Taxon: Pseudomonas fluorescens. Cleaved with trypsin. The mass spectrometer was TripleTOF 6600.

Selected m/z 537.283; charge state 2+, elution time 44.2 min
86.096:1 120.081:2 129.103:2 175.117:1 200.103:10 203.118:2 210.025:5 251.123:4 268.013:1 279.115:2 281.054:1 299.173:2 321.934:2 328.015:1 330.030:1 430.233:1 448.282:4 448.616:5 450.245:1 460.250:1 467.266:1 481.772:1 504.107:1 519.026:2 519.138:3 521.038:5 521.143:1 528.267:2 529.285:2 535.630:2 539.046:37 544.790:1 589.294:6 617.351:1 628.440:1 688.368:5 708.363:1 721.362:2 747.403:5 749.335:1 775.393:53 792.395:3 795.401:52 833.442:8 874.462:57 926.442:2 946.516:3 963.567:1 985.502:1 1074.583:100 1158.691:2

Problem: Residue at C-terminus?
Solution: Arginine, R.

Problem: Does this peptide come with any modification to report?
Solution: No.

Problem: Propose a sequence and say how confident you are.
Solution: AQVSVEDAVR (confident)

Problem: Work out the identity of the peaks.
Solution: y1 at 175.117 | b2 at 200.103 | b3 at 299.173 | y4 at 460.250 | b5-H2O at 467.266 | y5 at 589.294 | y6 at 688.368 | y7 at 775.393 | y8 at 874.462 | y9-NH3 at 985.502

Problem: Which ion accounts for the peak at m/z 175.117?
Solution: You are looking at y1 at m/z 175.117, which corresponds to the last residue (R), charge 1+.

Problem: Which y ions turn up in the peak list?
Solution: y1, y4, y5, y6, y7 and y8.

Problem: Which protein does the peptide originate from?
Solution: N-succinylarginine dihydrolase (astB, C3JXY6), residues 298 to 307.